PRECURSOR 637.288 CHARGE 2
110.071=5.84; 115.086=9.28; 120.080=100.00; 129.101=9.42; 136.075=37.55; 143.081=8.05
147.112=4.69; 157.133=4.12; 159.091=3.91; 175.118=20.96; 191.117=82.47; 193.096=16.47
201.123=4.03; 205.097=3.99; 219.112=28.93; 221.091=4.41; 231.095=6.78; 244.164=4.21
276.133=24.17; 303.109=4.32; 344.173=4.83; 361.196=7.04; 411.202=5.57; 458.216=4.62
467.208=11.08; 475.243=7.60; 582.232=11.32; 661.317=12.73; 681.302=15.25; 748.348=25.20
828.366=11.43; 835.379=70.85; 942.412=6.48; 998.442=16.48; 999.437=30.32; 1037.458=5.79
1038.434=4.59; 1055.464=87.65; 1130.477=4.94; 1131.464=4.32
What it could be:
1. AFGYSSWNWR (very strong)
Calculated mass: 1272.5676 Da; Intensity explained: 78%; Bond coverage: 8 of 9; Observed mass: 1272.561 Da; Residues whose order the peaks leave open: A1-F2
Peak assignments: imm. F 120.080 | imm. Y 136.075 | imm. W 159.091 | y1 175.118 | a2 191.117 | int(GY-28) 193.096 | int(FG) 205.097 | b2 219.112 | int(GY) 221.091 | b3 276.133 | y2-17 344.173 | y2 361.196 | y3-17 458.216 | y3 475.243 | y4 661.317 | y5 748.348 | y6 835.379 | y7 998.442 | y8-18 1037.458 | y8-17 1038.434 | y8 1055.464

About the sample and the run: Protease for the digest: trypsin. Instrument and fragmentation method: Orbitrap Exploris 480, HCD.